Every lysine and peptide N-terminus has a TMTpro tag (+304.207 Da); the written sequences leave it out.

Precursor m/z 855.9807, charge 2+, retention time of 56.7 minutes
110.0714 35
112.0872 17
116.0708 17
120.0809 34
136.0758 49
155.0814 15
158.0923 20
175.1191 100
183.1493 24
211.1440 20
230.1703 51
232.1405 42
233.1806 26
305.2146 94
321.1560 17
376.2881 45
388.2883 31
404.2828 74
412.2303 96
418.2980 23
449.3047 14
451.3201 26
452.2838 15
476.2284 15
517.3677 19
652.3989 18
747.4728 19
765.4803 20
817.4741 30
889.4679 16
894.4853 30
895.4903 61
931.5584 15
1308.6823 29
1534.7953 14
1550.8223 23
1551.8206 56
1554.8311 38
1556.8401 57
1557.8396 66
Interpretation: VLQGDLVMNVYR
Match probability: 90%
Modified residues: only the fixed ones
Calculated monoisotopic mass: 1709.9459 Da
Intensity explained: 35%
Backbone bonds with an ion: 4 of 11
From protein: Fatty acid synthase (FASN, P49327)
Species: Homo sapiens
Measured neutral mass: 1709.947 Da
Residues the ladder does not order: Q3-D5, L6-Y11
Annotated peaks: 112.0872 is immonium R-NH3, 136.0758 is immonium Y, 158.0923 is y(1)-NH3, 175.1191 is y(1), 305.2146 is whole tag, 321.1560 is y(2)-NH3, 376.2881 is a(1), 404.2828 is b(1), 517.3677 is b(2), 817.4741 is b(5), 894.4853 is y(7)

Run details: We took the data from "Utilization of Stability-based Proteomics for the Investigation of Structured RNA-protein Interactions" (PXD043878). Organism: Homo sapiens. The sample: strain: LNCaP; material: nuclear lysate. Proteins were proteolysed with trypsin. The peptide ions were fragmented by HCD; the mass spectrometer was Orbitrap Exploris 480.